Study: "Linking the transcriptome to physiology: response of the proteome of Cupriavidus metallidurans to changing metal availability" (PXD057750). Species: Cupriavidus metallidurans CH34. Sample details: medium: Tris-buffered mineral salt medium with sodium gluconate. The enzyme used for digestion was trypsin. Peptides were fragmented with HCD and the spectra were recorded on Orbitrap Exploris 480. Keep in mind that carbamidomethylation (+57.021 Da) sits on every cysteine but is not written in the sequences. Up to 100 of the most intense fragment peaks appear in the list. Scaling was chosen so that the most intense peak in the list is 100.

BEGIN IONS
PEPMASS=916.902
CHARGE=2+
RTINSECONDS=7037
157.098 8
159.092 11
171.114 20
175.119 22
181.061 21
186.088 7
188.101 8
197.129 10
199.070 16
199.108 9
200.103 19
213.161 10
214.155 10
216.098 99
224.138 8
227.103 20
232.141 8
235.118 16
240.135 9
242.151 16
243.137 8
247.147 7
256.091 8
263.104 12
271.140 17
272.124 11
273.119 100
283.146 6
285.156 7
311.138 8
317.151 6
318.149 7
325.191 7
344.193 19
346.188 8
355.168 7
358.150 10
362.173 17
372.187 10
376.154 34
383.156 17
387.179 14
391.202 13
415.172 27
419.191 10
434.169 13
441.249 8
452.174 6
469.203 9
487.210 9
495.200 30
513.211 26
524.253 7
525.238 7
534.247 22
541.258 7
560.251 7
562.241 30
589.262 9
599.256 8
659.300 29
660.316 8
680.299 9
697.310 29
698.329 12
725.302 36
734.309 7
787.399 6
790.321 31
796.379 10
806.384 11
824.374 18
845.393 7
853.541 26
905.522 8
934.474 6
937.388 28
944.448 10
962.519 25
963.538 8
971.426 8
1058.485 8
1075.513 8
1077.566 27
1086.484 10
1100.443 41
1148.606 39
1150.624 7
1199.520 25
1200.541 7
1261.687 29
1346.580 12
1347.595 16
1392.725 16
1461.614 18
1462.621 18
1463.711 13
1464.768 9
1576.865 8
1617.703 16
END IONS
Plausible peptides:
#1 SQGVDFVYFGGYHPEM 0.99
Cleavages seen: 10 of 15
Source protein: Leucine/isoleucine/valine transporter subunit, periplasmic-binding component of ABC superfamily (livK1, Q1LKG9)
Protein positions: 220-235
Precursor neutral mass: 1831.789 Da
Termini: one end was not made by the enzyme
Order taken from the database: S1-Q2, G10-Y12, P14-M16
Peak assignments:
m/z 273.119: b3
m/z 216.098: b2
m/z 1100.443: y9
m/z 376.154: y3
m/z 790.321: y7
m/z 495.200: y4-H2O
m/z 937.388: y8
m/z 415.172: int(GGYH)
m/z 513.211: y4
m/z 1199.520: y10
m/z 344.193: a4
m/z 1462.621: y12 13C
m/z 1461.614: y12
m/z 362.173: int(VDF)
m/z 1617.703: y14
m/z 1347.595: y11 13C
m/z 199.070: b2-NH3
m/z 1346.580: y11
m/z 272.124: int(GVD)
m/z 419.191: int(GVDF)
m/z 372.187: b4
m/z 358.150: int(GYH)
m/z 487.210: b5
m/z 469.203: y8++
m/z 256.091: b3-NH3
m/z 188.101: a2
m/z 285.156: int(QGV)
m/z 525.238: int(DFVY)